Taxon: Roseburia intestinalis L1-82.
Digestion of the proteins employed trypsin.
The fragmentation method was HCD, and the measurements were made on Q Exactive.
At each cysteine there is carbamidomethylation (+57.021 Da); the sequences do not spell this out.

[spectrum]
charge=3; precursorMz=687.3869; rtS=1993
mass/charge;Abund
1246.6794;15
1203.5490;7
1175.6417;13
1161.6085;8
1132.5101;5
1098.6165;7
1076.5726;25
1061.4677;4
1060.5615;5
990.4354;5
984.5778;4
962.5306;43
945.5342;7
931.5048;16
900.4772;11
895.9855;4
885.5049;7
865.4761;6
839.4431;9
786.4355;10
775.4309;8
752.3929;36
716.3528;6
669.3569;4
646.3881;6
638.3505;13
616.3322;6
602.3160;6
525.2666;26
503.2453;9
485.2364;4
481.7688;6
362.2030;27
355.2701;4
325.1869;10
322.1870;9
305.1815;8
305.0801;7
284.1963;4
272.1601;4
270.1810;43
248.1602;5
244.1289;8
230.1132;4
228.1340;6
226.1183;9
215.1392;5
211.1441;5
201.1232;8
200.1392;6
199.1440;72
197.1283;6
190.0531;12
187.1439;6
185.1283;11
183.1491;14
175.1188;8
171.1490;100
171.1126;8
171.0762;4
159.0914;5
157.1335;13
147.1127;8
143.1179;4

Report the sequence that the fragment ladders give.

Precursor record: m/z 687.3869 | charge 3+ | neutral mass 2059.139 Da.

y series | from C-terminus | start H2O + H+ (19.018):
y1 147.1127: +128.0949 = K
y2 248.1602: +101.0475 = T
y3 305.1815: +57.0213 = G
y4 362.2030: +57.0215 = G
y5 525.2666: +163.0636 = Y
y6 638.3505: +113.0839 = L/I
y7 752.3929: +114.0424 = N
y8 865.4761: +113.0832 = L/I
y9 962.5306: +97.0545 = P
y10 1076.5726: +114.0420 = N
y11 1175.6417: +99.0691 = V
y12 1246.6794: +71.0377 = A
How far from the last y ion to MH+? 813.47 = an unresolved gap

From the N-terminus, the b series, with one proton (1.007) as its origin:
b2 199.1440: +198.1367 = perhaps V + V
b3 270.1810: +71.0370 = A
b 885.5049: +615.3239 = an unresolved gap
b 984.5778: +99.0729 = V
b 1098.6165: +114.0387 = N

From b 270.1810, y 1246.6794 and the neutral mass: 544.29 = an unresolved gap

These singly charged ions give only part of the sequence: [198.1367]A[544.29]AVNPLNLYGGTK. Each L may be isoleucine.

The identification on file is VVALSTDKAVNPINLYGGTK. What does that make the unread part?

198.1367: VV, 198.137 by calculation
544.29: LSTDK, 544.286 by calculation
Total: 2059.131 Da calculated, 2059.139 Da from the precursor.

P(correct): 99%
Peaks accounted for: 171.15 a2 | 199.14 b2 | 962.53 y9 | 270.18 b3 | 752.39 y7 | 362.20 y4 | 525.27 y5 | 1076.57 y10 | 931.50 y18²⁺ | 1246.68 y12 | 183.15 int(PI-CO) | 1175.64 y11 | 638.35 y6 | 157.13 int(AL-CO) | 185.13 int(AL) | 325.19 int(NPI) | 839.44 y16²⁺ | 244.13 int(DK) | 171.11 int(VA) | 147.11 y1 | 305.18 y3 | 201.12 int(LS) | 1098.62 b11 | 885.50 b9 | 865.48 y8 | 200.14 int(KA) | 228.13 int(IN) | 481.77 y9²⁺ | 248.16 y2 | 211.14 int(PI) | 143.12 int(VA-CO) | 895.99 y17²⁺ | 284.20 int(VAL) | 272.16 int(ALS) | 984.58 b10